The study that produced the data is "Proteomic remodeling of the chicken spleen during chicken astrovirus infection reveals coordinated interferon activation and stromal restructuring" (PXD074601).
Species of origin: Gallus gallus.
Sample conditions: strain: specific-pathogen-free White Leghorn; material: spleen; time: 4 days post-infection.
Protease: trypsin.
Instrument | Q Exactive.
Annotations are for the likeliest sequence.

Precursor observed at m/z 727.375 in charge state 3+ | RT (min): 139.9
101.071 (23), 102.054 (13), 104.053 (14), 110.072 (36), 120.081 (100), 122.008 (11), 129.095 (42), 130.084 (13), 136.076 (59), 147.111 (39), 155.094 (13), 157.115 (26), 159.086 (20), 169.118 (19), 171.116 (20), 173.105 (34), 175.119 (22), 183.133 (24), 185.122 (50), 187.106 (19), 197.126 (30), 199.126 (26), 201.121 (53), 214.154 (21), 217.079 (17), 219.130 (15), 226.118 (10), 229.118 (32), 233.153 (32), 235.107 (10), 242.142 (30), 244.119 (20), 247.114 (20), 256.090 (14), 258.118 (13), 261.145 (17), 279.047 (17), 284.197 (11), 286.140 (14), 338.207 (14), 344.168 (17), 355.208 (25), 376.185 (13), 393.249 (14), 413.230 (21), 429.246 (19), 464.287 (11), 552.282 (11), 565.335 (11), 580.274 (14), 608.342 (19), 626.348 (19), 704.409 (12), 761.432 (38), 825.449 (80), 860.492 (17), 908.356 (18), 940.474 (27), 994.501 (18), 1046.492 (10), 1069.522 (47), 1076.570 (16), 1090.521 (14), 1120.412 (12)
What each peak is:
  147.111 y1 +K
  393.249 y3 +FV
  197.126 y3²⁺
  464.287 y4 +A
  565.335 y5 +T
  825.449 y7 +PY
  413.230 y7²⁺
  940.474 y8 +D
  1069.522 y9 +E
  626.348 b6
  130.084 y1-NH3
  338.207 b3-NH3
  608.342 b6-H2O
  994.501 b10-H2O
  101.071 a1
  214.154 a2
  286.140 int(GDI)
  580.274 int(PYTAF)
  102.054 immonium E
  120.081 immonium F
  136.076 immonium Y
Assignment: QILVGDIGDTVEDPYTAFVK
How sure: strong, 90%
Runners-up: none close
Calculated mass: 2179.1049 Da; Intensity explained: 40%; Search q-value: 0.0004; Protein's organism: Gallus gallus; Neutral mass: 2179.103 Da; Order not shown by the fragments: Q1-D6, I7-V11, P14-Y15, F18-V19